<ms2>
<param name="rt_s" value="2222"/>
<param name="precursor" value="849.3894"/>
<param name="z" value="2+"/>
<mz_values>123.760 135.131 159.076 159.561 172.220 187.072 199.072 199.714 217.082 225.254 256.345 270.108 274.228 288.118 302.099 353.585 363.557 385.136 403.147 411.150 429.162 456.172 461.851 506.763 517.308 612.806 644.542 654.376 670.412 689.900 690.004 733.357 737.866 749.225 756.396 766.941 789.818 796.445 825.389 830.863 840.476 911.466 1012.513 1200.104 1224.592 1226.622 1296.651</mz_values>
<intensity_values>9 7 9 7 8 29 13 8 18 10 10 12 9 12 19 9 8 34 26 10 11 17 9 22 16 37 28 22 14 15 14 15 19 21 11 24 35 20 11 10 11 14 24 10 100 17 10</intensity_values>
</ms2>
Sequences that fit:
1) DADTAPDTDAAHSALAR	0.99
Modified residues: none
Elemental formula: C68H108N22O29
Explained intensity: 55%
Source protein: Uncharacterized protein (PTSG_10392, F2UR63)
Species: Salpingoeca rosetta
Observed mass: 1696.764 Da
Residues the ladder does not order: D1-A2, P6-D7, S13-R17
Assignments:
m/z 517.308: y5
m/z 654.376: y6
m/z 796.445: y8
m/z 911.466: y9
m/z 1012.513: y10
m/z 506.763: y10++
m/z 1224.592: y12
m/z 612.806: y12++
m/z 187.072: b2
m/z 302.099: b3
m/z 403.147: b4
m/z 385.136: b4-H2O
m/z 456.172: b5-H2O
m/z 159.076: a2
m/z 199.072: int DT-H2O
m/z 217.082: int DT
m/z 270.108: int ADT-H2O
m/z 288.118: int ADT
m/z 429.162: int PDTD

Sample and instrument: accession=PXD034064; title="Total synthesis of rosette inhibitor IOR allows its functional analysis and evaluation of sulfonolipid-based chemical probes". The study examines the function and protein binding partners of the bacterial sulfonolipid IOR-1A, an inhibitor of rosette formation in the choanoflagellate Salpingoeca rosetta. Synthetic photoaffinity IOR probes were applied to live cells or lysates of S. rosetta and of the bacteria Algoriphagus machipongonensis and Echinicola pacifica. After UV crosslinking, probe-bound proteins were enriched and identified by chemical proteomics. Proteins were subjected to digestion with trypsin.